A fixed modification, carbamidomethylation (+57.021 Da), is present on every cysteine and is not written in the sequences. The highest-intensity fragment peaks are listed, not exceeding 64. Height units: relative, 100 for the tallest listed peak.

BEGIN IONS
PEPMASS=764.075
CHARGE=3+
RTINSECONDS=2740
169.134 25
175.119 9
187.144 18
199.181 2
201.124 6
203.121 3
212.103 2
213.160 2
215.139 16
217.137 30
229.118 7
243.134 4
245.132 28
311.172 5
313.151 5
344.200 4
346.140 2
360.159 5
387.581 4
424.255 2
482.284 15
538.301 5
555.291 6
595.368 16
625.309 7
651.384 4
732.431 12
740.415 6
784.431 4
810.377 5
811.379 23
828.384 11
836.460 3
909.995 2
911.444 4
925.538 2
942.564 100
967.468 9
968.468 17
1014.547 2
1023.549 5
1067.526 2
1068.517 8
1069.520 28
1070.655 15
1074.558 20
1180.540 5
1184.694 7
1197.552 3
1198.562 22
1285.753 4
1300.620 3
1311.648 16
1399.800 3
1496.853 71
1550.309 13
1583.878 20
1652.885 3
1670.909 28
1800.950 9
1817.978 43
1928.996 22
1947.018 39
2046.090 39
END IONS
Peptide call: IMVEFSSPNTNKPLHLGHLR [99%]
Modifications: none | Monoisotopic mass: 2289.2052 Da | Matched intensity: 65% | Observed mass: 2289.203 Da | Order taken from the database: I1-M2, P13-L14, G17-L19
What each peak is: 175.119 is y1 | 201.124 is internal-VE-CO | 212.103 is internal-PN | 217.137 is a2 | 229.118 is internal-VE | 245.132 is b2 | 313.151 is internal-PNT | 344.200 is b3 | 360.159 is internal-MVE | 482.284 is y4 | 555.291 is internal-PNTNK | 595.368 is y5 | 732.431 is y6 | 740.415 is y13-NH3 2+ | 925.538 is y8-NH3 | 942.564 is y8 | 1014.547 is y18-H2O 2+ | 1023.549 is y18 2+ | 1070.655 is y9 | 1184.694 is y10 | 1285.753 is y11 | 1399.800 is y12 | 1496.853 is y13 | 1583.878 is y14 | 1670.909 is y15 | 1800.950 is y16-NH3 | 1817.978 is y16 | 1928.996 is y17-H2O | 1947.018 is y17 | 2046.090 is y18

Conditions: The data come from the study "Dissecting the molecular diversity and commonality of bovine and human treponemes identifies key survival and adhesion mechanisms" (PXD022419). The proteins were cleaved with trypsin. What were the spectra measured on? Q Exactive.